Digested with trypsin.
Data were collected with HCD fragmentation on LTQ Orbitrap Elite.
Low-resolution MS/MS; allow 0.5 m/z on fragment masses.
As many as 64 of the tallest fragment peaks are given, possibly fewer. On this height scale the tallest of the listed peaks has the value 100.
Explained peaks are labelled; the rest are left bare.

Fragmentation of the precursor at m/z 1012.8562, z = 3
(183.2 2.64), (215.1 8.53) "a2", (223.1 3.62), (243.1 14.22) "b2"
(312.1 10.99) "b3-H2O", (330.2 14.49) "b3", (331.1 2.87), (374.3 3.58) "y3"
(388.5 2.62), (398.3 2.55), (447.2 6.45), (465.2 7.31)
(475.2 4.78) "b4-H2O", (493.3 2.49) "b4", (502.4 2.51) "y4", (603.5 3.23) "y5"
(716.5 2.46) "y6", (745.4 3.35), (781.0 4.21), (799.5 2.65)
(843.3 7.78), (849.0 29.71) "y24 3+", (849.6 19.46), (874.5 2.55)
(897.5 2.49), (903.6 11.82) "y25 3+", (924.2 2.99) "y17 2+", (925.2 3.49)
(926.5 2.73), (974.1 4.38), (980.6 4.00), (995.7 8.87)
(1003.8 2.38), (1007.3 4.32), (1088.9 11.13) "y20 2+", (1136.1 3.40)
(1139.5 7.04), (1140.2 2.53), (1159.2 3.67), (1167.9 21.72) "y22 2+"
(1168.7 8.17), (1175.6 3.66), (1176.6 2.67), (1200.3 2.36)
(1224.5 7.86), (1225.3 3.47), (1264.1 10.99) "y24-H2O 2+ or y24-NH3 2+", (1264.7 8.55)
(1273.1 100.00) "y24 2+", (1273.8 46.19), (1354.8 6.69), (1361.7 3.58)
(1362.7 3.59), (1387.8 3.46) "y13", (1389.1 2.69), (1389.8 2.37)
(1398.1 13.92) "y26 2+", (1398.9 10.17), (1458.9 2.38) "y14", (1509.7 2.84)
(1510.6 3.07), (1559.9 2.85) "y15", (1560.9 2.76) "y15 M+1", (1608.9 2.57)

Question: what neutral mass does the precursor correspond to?
The calculation (m/z − 1.00728) × 3 returns 3035.547 Da.

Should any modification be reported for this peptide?
No, there is none to report.

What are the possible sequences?
1) LESYPLGTTEVTWTATDANGNVITKVQK, 0.99